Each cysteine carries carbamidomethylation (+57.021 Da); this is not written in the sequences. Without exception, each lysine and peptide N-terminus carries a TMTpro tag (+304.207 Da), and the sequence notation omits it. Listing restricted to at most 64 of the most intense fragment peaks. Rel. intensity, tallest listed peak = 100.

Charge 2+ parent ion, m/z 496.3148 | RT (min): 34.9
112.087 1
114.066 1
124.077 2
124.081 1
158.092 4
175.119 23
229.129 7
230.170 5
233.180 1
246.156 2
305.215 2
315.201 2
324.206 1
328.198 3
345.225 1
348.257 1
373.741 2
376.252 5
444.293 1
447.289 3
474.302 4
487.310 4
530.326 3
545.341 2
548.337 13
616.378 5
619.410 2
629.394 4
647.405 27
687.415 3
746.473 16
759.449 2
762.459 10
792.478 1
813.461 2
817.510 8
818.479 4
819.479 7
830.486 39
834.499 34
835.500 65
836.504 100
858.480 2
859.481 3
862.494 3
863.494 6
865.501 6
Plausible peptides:
- AATVVAR (prob. 0.99)
Modifications: only the fixed ones; Molecular formula: C37[13C]7H79N11[15N]2O12; Error: +0.4 ppm; Matched intensity: 31%; Cleavages seen: 6 of 6; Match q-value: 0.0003; Residues the ladder does not order: none
Peak identities: y1 +R = 175.119, y2 +A = 246.156, y3 +V = 345.225, y4 +V = 444.293, y5 +T = 545.341, y6 +A = 616.378, b1 +A = 376.252, b2 +A = 447.289, b3 +T = 548.337, b4 +V = 647.405, b5 +V = 746.473, b6 +A = 817.510, y1-17 = 158.092, y2-17 = 229.129, y3-17 = 328.198, b3-18 = 530.326, b4-18 = 629.394, a1 = 348.257, a4 = 619.410, precursor-18^2 = 487.310, immonium R-17 = 112.087, cleaved tag = 305.215

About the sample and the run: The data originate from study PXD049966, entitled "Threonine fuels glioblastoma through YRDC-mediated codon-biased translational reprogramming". Source organism: Homo sapiens. Sample conditions: strain: GSC456; material: glioblastoma stem cells; health: glioblastoma; fraction: 04. For digestion, trypsin was used. The instrument was Orbitrap Fusion Lumos, and the fragmentation method was HCD.